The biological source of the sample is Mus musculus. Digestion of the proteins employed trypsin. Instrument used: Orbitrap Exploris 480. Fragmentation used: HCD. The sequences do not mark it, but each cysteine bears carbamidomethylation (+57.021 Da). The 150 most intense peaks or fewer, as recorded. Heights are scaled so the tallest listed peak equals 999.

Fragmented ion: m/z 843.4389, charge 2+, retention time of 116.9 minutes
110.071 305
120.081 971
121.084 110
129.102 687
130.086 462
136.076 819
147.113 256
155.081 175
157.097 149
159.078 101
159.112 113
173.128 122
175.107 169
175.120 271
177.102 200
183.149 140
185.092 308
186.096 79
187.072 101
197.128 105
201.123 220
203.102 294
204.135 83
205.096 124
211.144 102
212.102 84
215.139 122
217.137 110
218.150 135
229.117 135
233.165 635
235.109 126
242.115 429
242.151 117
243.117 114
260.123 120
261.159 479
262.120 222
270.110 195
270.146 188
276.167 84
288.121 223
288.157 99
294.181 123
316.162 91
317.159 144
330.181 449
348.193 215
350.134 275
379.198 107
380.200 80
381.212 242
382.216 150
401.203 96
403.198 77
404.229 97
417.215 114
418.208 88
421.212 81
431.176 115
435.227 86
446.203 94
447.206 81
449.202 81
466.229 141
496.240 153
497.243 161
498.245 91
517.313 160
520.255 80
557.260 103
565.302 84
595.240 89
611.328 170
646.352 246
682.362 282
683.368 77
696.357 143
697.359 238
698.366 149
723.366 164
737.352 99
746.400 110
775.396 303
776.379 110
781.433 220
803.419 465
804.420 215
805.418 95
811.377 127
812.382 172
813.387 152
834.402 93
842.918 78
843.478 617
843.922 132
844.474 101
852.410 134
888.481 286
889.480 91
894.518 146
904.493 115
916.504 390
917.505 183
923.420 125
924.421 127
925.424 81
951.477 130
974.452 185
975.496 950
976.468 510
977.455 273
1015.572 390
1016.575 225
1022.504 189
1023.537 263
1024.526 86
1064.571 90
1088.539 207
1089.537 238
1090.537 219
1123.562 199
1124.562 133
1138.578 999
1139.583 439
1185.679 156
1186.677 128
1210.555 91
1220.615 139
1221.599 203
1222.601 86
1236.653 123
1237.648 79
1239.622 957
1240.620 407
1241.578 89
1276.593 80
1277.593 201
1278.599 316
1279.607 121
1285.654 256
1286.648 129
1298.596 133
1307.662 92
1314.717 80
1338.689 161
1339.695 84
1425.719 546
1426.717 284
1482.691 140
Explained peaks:
y_1: 175.120
y_2: 276.167
y_3: 404.229
y_4: 517.313
y_5: 646.352
y_6: 775.396
y_7: 888.481
y_9: 1138.578
y_10: 1239.622
y_11: 1338.689
y_12: 1425.719
b_2: 261.159
b_3: 348.193
y_10-18: 1221.599
b_3-18: 330.181
a_2: 233.165
int SVT-18: 270.146
int SVT: 288.157
int FSVT: 435.227
F immonium: 120.081
Y immonium: 136.076
F immonium isotope: 121.084
y_7 isotope: 889.480
y_9 isotope: 1139.583
y_10-18 isotope: 1222.601
y_10 isotope: 1240.620
y_11 isotope: 1339.695
y_12 isotope: 1426.717
Interpretation: IFSVTYSLEELQTR
Posterior probability: 99%
Mods: none
Formula: C76H120N18O25
Calculated mass: 1684.8672 Da
Explained intensity: 31%
Backbone bonds with an ion: 11 of 13
Order not fixed by the main ion series: I1-F2, Y6-S7
Probably co-isolated: EGYVLTAVEGTVGDFK [z=2] - y_1 147.113, b_2 187.072, y_2 294.181, b_3 350.134, b_4 449.202, y_4 466.229, y_5 565.302, y_7 723.366, y_8 852.410, y_9 951.477, y_11 1123.562, y_12 1236.653